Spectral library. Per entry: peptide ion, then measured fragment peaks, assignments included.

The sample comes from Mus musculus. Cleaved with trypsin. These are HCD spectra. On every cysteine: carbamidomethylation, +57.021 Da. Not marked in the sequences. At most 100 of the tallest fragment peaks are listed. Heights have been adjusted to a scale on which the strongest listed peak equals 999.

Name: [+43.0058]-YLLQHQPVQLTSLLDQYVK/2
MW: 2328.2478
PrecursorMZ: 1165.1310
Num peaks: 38
101.072 50 imm. Q
110.072 106 imm. H
129.102 56 y(1)-H2O
133.086 149
136.076 72 imm. Y
147.113 105 y(1)
154.123 222
171.150 356
201.124 59 internal-SL
207.077 254 b(1)
242.150 59 internal-LQ
246.182 69 y(2)
266.125 291 internal-QH
277.155 57
320.160 540 b(2)
323.233 72
327.228 73
341.244 101
409.245 96 y(3)
433.245 232 b(3)
537.303 207 y(4)
652.333 107 y(5)
655.356 86
698.364 260 b(5)
715.390 217
765.412 66 y(6)
783.416 201
821.409 64
826.419 463 b(6)
878.502 85 y(7)
1022.544 75 b(8)
1066.584 79 y(9)
1133.556 75
1143.626 111
1150.605 86 b(9)
1263.680 68 b(10)
1503.842 999 y(13)
1768.978 104 y(15)
How sure: fairly high

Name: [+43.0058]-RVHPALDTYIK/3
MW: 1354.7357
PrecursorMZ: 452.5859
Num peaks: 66
100.459 38
110.072 404 imm. H
112.087 50 imm. R-NH3
112.354 38
120.081 864
129.102 442 y(1)-H2O
130.086 482 y(1)-NH3
136.076 648 imm. Y
141.102 175 internal-PA-CO
143.118 56
147.113 528 y(1)
159.092 40
163.087 126
169.097 193 internal-PA
175.120 45
200.114 141 b(1)
204.627 123
218.150 148
221.128 42
225.890 68
225.902 41
227.103 188
235.107 43
260.197 134 y(2)
265.118 50 internal-TY
267.151 42 b(4)++
271.188 45 a(2)
275.126 45
279.169 69
279.207 55
288.672 175
299.182 39 b(2)
302.669 225 b(5)++
312.155 42 internal-LDT-H2O
328.141 133
330.167 47 internal-LDT
331.233 113
340.187 117
359.211 52 b(6)++
362.135 42 internal-DTY-H2O
380.146 41 internal-DTY
391.218 99
391.673 36
395.223 37
397.208 70 internal-PALD
401.202 38 internal-ALDT
408.247 125 a(3)
416.725 282 b(7)++
419.215 190 b(3)-NH3
436.241 999 b(3)
458.244 214 b(8)-H2O++
465.200 71
467.250 55 b(8)++
480.245 50
498.255 43 internal-PALDT
522.226 43
524.308 65 y(4)
557.329 209
622.287 56
639.337 52 y(5)
644.363 158
752.421 228 y(6)
756.361 54
823.456 192 y(7)
832.441 59 b(7)
933.491 122 b(8)
How sure: fairly high

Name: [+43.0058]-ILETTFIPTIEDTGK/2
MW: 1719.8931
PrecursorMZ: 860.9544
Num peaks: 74
100.459 25
101.071 26
120.081 145 imm. F
126.092 102
129.103 323 a(1)
140.107 999
144.102 29
147.113 38 y(1)
154.123 197
157.098 494 b(1)
157.134 123
158.118 633
170.118 55
171.150 346
171.790 32
172.133 52
185.093 85
199.108 38
199.181 43
202.083 44
213.087 35
227.176 51
243.135 270
270.182 512 b(2)
278.175 104
279.207 28
292.191 123
293.223 93
294.182 85 internal-IPT-H2O
296.125 37
296.186 278
305.182 103 y(3)
307.239 88
309.218 47
310.203 238
312.194 27 internal-IPT
313.213 52
314.136 32
314.197 761
323.233 40
326.172 118 internal-LET-H2O
327.229 144
328.212 581
331.126 27
341.244 95
343.224 36
344.182 117 internal-LET
350.171 26 internal-TTF
399.225 390 b(3)
409.211 33
420.209 174 y(4)
439.255 27
441.235 112 internal-PTIE
461.202 38
466.328 37
482.261 146 b(4)-H2O
500.271 48 b(4)
531.242 33 y(5)-H2O
549.253 261 y(5)
556.262 185 internal-PTIED
565.299 534
574.286 48
583.311 262 b(5)-H2O
639.297 39
662.335 123 y(6)
730.379 122 b(6)-H2O
763.382 29 y(7)
842.427 147 y(8)-H2O
955.517 32 y(9)-H2O
973.523 406 y(9)
1120.591 231 y(10)
1221.635 160 y(11)
1322.678 155 y(12)
1451.725 49 y(13)
How sure: fairly high

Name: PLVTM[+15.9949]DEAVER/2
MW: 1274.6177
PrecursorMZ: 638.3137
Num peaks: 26
100.464 55
129.102 63
133.072 78
145.072 183
145.647 54
148.133 52
157.072 62
159.433 51
175.119 155 y(1)
183.149 884 a(2)
211.144 999 b(2)
217.105 91
265.169 58
268.879 59
310.212 110 b(3)
474.268 84 y(4)
475.067 55
603.310 196 y(5)
718.336 199 y(6)
801.375 83 y(7)-CH4SO
865.377 70 y(7)
902.421 588 y(8)-CH4SO
966.422 527 y(8)
1001.490 595 y(9)-CH4SO
1065.488 202 y(9)
1114.574 197 y(10)-CH4SO
How sure: high